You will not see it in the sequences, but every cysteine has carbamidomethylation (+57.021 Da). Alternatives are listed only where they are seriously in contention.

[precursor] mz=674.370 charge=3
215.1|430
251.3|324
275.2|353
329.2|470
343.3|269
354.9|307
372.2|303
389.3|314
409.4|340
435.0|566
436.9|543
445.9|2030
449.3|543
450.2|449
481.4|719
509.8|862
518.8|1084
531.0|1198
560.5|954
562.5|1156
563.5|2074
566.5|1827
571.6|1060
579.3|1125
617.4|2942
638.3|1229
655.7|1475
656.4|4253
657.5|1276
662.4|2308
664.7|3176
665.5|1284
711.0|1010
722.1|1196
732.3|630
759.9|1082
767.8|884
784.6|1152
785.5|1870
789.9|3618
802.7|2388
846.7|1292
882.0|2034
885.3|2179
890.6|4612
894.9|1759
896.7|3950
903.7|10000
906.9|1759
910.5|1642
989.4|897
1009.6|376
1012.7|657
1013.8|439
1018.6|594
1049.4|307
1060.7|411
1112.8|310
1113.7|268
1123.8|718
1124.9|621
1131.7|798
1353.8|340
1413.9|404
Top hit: EVQKDIAIYAPLTGEFVK (very likely)
Molecular formula: C94H149N21O28 | Monoisotopic mass: 2020.0881 Da | Matched intensity: 27% | Cleavages seen: 6 of 17 | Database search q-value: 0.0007
Peak identities: y5 = 579.3, y8 = 890.6, y8(2+) = 445.9, y9(2+) = 481.4, y16(2+) = 896.7, b7 = 784.6, b8(2+) = 449.3, b9 = 1060.7, b9(2+) = 531.0, b10 = 1131.7, b10(2+) = 566.5, b13(2+) = 722.1, y14-18(2+) = 759.9, a3 = 329.2, y6-18 or b12-18(2+) = 662.4

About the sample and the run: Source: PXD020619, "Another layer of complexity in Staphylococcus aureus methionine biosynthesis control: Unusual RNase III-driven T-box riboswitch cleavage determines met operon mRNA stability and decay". Material from Staphylococcus aureus subsp. aureus str. Newman was analysed. Conditions of this sample: strain: Newman; material: cells; medium: chemically defined medium without methionine; treatment: methionine addition after methionine deprivation; dose: 10 mM methionine. Proteins were digested with trypsin. MS2 resolution: low (0.5 m/z tolerance).